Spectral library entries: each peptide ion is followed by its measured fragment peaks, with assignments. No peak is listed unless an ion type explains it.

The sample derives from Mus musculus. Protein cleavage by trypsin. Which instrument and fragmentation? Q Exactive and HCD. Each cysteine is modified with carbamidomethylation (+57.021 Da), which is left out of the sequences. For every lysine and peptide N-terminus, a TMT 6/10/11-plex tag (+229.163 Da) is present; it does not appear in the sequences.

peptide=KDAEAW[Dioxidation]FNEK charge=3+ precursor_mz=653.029
102.055	7	immonium E
120.081	19	immonium F
230.170	100	cleaved tag
351.731	77	b2(2+)
376.276	46	y1
387.250	11	b3(2+)
451.771	34	b4(2+)
487.290	6	b5(2+)
505.319	18	y2
596.324	25	b6(2+)
619.360	23	y3
647.354	7	prec-NH3(3+)
702.454	13	b2
766.431	10	y4
967.472	8	y5-NH3
Match confidence: 90%